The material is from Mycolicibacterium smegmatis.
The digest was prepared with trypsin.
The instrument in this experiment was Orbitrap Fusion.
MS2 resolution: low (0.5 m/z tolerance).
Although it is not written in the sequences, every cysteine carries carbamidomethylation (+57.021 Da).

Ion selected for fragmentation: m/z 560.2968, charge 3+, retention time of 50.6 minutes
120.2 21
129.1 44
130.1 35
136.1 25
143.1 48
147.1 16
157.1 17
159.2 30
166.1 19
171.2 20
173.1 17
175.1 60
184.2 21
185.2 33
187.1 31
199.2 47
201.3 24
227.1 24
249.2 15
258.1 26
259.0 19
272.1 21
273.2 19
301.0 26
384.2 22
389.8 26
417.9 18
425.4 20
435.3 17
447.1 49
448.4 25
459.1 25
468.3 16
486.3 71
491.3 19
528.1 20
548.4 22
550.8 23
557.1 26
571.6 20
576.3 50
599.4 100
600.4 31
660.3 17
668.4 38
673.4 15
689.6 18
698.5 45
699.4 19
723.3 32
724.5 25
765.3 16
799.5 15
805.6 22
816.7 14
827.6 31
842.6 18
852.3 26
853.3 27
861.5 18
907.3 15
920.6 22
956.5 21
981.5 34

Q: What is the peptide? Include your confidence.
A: RISELVEEFESGKR - 99%

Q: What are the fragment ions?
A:
ion	m/z
y1 +R	175.1
y4 +SGK	447.1
y5 +E	576.3
y6 +F	723.3
y7 +E	852.3
y8 +E	981.5
y8²⁺	491.3
b4	486.3
b5 +L	599.4
b6 +V	698.5
b7 +E	827.6
b8 +E	956.5
b11²⁺ +FES	660.3
y1-H2O	157.1
b4-H2O	468.3
a1	129.1
imm F	120.2
b5+i	600.4
b6+i	699.4

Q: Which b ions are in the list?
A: b4, b5, b6, b7, b8 and b11.

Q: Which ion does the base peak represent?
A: For m/z 599.4, the assignment is b5: the first 5 residues (RISEL), charge 1+.

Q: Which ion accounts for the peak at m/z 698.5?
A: The identity of the m/z 698.5 peak is b6: the first 6 residues (RISELV), charge 1+.